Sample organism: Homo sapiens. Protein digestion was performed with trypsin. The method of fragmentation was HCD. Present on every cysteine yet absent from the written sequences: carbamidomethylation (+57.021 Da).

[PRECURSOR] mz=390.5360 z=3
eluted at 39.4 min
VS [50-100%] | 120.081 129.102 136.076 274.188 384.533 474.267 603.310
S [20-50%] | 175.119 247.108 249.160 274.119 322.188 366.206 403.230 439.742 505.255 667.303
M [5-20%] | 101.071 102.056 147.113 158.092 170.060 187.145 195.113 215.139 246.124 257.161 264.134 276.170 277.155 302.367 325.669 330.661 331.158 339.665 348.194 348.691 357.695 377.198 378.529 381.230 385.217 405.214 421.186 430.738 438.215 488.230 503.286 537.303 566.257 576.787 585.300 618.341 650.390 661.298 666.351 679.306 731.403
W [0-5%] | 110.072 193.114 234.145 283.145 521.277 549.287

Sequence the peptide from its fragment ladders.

The precursor ion (m/z 390.5360, charge 3+) has a neutral mass of 1168.586 Da.

y series, reading in from the C-terminus, initial value water plus a proton (19.018):
y1 175.119: +156.101 = R
y2 274.188: +99.069 = V
y3 403.230: +129.042 = E
y4 474.267: +71.037 = A
y5 603.310: +129.043 = E
y6 731.403: +128.093 = K
From: last y ion; to: whole peptide (MH+); difference: 438.19 = an unassigned stretch

These steps get as far as [438.19]KEAEVR, leaving the gaps open.

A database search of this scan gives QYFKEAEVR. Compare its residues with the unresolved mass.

438.19 Da is QYF, whose residues add up to 438.190.
Peptide mass: 1168.588 Da (calculated).

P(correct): 99%
What each peak is: {"101.071": "a1", "102.056": "imm(E)", "120.081": "imm(F)", "136.076": "imm(Y)", "158.092": "y1-NH3", "175.119": "y1", "193.114": "y3-H2O 2+", "257.161": "y2-NH3", "264.134": "a2", "274.119": "b2-H2O", "274.188": "y2", "276.170": "internal FK", "339.665": "b5-H2O 2+", "357.695": "y6-NH3 2+", "366.206": "y6 2+", "384.533": "p-H2O 3+", "385.217": "y3-H2O", "403.230": "y3", "405.214": "internal FKE", "421.186": "b3-H2O", "430.738": "y7-H2O 2+", "439.742": "y7 2+", "474.267": "y4", "521.277": "y8 2+", "549.287": "b4-H2O", "585.300": "y5-H2O", "603.310": "y5", "679.306": "b5-NH3", "731.403": "y6"}